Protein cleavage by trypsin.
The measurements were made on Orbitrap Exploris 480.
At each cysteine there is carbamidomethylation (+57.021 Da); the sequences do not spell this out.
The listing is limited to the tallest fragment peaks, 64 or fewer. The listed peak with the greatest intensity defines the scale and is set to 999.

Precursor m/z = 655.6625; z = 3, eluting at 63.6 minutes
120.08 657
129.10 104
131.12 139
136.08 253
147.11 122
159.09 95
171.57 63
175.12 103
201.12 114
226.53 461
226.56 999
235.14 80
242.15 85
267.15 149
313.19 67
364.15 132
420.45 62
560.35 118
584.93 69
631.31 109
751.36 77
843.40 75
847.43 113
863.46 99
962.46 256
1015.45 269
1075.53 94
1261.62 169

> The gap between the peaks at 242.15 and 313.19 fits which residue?
That is a gap of 71.04, so it matches alanine (A) (residue mass 71.04).

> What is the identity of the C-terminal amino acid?
Lysine, symbol K.

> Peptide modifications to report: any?
None to report.

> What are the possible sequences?
1) IQAEYVWIDGDDGLRSK	high

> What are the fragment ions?
147.11 (y1), 560.35 (y5), 847.43 (y8), 962.46 (y9), 1075.53 (y10), 1261.62 (y11), 631.31 (y11++), 242.15 (b2), 313.19 (b3), 129.10 (y1-H2O), 364.15 (int AEY), 136.08 (imm Y), 159.09 (imm W)

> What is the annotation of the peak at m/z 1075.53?
The ion y10 accounts for m/z 1075.53: the last 10 residues (IDGDDGLRSK), charge 1+.

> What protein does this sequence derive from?
Glutamine synthetase (FOMPIDRAFT_1022323, S8G067, Fomitopsis schrenkii), residues 20 to 36.